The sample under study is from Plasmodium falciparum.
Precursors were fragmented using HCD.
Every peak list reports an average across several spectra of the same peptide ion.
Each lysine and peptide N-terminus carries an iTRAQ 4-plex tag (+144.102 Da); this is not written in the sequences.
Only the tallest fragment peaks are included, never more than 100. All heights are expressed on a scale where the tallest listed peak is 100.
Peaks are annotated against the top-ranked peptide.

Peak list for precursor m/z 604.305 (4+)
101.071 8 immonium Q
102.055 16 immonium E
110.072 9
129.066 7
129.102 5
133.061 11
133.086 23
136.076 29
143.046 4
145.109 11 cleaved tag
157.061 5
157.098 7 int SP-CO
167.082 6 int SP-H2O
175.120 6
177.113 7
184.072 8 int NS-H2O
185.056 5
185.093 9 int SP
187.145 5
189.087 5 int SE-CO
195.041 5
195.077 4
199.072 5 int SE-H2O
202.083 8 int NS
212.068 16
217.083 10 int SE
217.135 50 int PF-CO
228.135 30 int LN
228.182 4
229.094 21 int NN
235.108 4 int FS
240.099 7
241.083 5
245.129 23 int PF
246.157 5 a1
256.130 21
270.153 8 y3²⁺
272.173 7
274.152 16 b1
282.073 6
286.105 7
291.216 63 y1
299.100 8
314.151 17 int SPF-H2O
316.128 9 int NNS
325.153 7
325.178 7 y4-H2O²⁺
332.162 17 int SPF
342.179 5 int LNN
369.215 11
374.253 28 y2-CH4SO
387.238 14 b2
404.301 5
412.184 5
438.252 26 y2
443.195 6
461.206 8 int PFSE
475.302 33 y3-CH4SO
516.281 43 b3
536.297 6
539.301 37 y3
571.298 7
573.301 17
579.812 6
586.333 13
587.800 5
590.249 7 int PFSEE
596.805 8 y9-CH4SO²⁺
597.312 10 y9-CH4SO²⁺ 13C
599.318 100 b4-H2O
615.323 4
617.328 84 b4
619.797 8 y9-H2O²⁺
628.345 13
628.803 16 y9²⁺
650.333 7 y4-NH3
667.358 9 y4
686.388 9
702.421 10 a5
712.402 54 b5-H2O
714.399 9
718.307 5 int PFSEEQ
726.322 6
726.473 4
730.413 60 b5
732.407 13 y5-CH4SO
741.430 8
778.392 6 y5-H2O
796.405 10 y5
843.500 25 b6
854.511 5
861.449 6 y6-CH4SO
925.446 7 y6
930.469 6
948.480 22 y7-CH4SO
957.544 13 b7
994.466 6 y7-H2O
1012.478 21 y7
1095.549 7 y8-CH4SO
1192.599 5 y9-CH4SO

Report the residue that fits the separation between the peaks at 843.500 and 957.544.
gap=114.044; residue=asparagine (N); residue mass=114.043

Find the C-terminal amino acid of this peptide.
It is lysine (K).

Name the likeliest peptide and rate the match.
ELETILNNSPFSEEQTM(ox)K 0.99

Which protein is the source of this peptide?
High molecular weight rhoptry protein 2 (RhopH2, C0H571), residues 1010 to 1027.

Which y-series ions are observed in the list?
y1, y2, y3, y4, y5, y6, y7 and y9.

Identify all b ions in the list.
b1, b2, b3, b4, b5, b6 and b7.

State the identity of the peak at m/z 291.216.
It is y1 at m/z 291.216: the last residue (K), charge 1+.